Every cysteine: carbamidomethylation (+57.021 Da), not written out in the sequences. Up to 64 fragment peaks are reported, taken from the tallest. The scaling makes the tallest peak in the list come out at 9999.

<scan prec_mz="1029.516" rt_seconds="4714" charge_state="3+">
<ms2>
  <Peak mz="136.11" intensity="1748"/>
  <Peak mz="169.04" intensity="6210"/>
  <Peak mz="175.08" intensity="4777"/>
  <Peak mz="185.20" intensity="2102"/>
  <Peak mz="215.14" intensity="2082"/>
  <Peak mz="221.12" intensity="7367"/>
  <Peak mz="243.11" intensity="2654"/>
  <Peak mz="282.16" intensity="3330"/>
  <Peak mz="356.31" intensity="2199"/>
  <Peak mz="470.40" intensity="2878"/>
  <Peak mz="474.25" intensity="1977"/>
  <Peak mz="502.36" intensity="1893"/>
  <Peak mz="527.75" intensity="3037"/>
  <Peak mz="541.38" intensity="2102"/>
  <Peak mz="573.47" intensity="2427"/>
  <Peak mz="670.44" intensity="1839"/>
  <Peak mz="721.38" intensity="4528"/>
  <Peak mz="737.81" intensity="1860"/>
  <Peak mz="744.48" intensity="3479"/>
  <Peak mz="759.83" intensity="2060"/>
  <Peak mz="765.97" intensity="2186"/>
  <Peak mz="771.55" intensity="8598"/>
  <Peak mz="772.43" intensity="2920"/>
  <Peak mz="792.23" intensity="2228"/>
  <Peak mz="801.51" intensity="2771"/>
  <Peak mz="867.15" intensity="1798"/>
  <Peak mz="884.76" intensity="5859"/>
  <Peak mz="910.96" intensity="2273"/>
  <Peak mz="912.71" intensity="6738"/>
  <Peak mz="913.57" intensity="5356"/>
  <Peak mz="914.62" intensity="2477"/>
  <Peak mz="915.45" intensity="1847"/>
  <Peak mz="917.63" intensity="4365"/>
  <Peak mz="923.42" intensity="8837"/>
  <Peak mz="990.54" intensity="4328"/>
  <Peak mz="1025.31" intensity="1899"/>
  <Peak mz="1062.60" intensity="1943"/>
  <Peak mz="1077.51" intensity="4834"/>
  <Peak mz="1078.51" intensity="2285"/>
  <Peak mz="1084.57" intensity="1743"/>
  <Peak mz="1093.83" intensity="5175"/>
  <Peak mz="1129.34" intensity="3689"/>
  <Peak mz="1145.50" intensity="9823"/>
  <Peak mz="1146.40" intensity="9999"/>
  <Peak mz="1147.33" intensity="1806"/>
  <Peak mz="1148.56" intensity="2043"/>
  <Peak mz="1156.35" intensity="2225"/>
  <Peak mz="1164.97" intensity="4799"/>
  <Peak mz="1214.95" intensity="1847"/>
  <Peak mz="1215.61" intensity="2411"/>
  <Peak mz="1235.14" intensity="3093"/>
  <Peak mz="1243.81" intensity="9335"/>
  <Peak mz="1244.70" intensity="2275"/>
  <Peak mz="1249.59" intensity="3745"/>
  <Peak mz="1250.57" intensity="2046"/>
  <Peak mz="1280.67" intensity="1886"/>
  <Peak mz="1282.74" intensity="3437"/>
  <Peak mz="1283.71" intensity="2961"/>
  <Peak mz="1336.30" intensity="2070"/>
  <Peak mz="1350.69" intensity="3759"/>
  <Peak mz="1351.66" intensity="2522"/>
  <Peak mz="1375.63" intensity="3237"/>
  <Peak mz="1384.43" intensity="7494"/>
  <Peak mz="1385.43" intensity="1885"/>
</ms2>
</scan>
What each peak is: 136.11 (imm(Y)) | 175.08 (y1) | 221.12 (b2) | 721.38 (y6) | 867.15 (y25+++) | 910.96 (b18-H2O++ or b18-NH3++) | 923.42 (y27+++) | 990.54 (y9) | 1025.31 (y19++) | 1077.51 (y10) | 1078.51 (y10 isotope) | 1084.57 (y20-H2O++) | 1093.83 (y20++) | 1129.34 (y21++) | 1148.56 (y11) | 1164.97 (y22++) | 1214.95 (y23++) | 1243.81 (y24++) | 1249.59 (y12) | 1250.57 (y12 isotope) | 1350.69 (y13) | 1351.66 (y13 isotope) | 1384.43 (y27++)
Peptide call: YGVPALGTAAHAYTLLHTTASGPDEQAAFR 0.99
Matched intensity: 40%
Backbone bonds with an ion: 16 of 29
From protein: Nicotinate phosphoribosyltransferase (MSMEI_4784, I7G6B0)

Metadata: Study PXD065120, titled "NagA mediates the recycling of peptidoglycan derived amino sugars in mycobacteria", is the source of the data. Source organism: Mycolicibacterium smegmatis. Experimental condition: material: whole cells; medium: Middlebrook 7H9; time: mid-exponential phase (OD600 0.8); genotype: wild type. Enzymatic digestion was performed using trypsin. Spectrometer: Orbitrap Fusion. Expect fragment mass errors of up to 0.5 m/z.